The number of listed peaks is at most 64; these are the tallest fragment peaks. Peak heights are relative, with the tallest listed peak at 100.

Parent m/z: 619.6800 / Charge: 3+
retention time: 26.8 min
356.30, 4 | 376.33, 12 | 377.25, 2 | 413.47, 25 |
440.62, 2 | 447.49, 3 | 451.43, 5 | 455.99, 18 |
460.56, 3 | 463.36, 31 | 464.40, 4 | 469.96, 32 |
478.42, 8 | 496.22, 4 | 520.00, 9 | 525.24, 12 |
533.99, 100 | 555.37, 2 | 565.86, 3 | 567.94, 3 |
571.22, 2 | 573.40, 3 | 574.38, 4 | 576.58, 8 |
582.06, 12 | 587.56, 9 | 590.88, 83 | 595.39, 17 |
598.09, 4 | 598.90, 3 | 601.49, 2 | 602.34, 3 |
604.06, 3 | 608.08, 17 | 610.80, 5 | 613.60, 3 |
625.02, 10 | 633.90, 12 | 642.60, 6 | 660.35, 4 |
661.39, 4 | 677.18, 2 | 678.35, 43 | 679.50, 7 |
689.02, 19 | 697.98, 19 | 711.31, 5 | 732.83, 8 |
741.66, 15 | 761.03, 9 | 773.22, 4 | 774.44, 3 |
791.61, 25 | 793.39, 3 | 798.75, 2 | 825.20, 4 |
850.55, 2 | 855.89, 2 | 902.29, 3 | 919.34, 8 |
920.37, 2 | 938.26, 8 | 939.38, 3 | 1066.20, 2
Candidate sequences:
1. [TMT6plex]-NTHENIQLSQSK[TMT6plex] (prob. 99%)
Mods: a TMT 6/10/11-plex tag on the N-terminus and a TMT 6/10/11-plex tag on K12
Molecular formula: C73[13C]8H135N21[15N]2O26
Theoretical neutral mass: 1856.0158 Da
Precursor error: +1.3 ppm
Explained intensity: 55%
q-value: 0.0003
Species: Homo sapiens
Precursor neutral mass: 1856.018 Da
Stretches of unproven order: N1-E4
Annotation: 376.33: y1, 377.25: y1+i, 413.47: b5^2, 463.36: y2, 464.40: y2+i, 469.96: b6^2, 525.24: b7-17^2 or b7-18^2, 533.99: b7^2, 573.40: y3-18, 625.02: b9-18^2, 633.90: b9^2, 660.35: y4-18, 678.35: y4, 679.50: y4+i, 689.02: b10-18^2, 697.98: b10^2 or y10-18^2, 711.31: b4, 741.66: b11^2, 791.61: y5

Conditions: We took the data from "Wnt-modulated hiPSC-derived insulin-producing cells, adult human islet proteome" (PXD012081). The sample was taken from Homo sapiens. Sample details: run type: fraction series; material: hiPSC-derived pancreatic endocrine cells and adult pancreatic islets (mixed in TMT pool); extract: basic pH reversed-phase peptide fraction. The peptides result from digestion with trypsin. The instrument was Orbitrap Fusion, and the fragmentation method was CID. Fragment tolerance: 0.5 m/z.